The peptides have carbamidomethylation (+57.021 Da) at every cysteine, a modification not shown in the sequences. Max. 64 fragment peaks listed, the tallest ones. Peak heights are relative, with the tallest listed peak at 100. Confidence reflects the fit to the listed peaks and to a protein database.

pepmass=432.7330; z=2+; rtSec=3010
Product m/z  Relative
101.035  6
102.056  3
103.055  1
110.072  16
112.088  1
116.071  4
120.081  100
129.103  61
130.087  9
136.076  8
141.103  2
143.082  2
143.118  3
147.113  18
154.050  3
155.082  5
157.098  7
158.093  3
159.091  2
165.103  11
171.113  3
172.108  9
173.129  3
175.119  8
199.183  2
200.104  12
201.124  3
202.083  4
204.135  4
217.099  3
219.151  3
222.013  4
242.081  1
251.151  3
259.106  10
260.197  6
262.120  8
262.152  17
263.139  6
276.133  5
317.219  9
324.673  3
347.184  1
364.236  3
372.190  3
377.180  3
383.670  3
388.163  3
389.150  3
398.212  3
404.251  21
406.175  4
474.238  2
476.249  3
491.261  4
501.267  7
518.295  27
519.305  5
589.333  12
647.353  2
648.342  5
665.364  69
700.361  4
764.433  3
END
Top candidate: (+43.01)-GVFNSGLK - 0.99
Modifications: carbamylation on the N-terminus
Chemical formula: C38H61N11O12
Precursor mass error: +1.5 ppm
Intensity explained: 69%
Cleavages seen: 7 of 7
Protein: Succinate--CoA ligase [GDP-forming] subunit beta, mitochondrial (SUCLG2, Q96I99)
Residues whose order the peaks leave open: none
Peak labels:
m/z 101.035: b_1
m/z 120.081: immonium F
m/z 129.103: y_1-H2O
m/z 130.087: y_1-NH3
m/z 143.118: int GL-CO
m/z 147.113: y_1
m/z 171.113: int GL
m/z 172.108: a_2
m/z 200.104: b_2
m/z 202.083: int NS
m/z 259.106: int NSG
m/z 260.197: y_2
m/z 262.120: int FN
m/z 317.219: y_3
m/z 324.673: y_6-NH3^2
m/z 372.190: int NSGL
m/z 404.251: y_4
m/z 406.175: int FNSG
m/z 501.267: y_5-NH3
m/z 518.295: y_5
m/z 647.353: y_6-H2O
m/z 648.342: y_6-NH3
m/z 665.364: y_6
m/z 764.433: y_7

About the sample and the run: organism=Homo sapiens. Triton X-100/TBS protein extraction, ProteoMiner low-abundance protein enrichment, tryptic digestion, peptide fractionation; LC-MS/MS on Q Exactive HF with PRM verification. Conditions of this sample: material: liver tissue; method: LC-MS/MS, Q Exactive HF. The digest was prepared with trypsin. The method of fragmentation was HCD.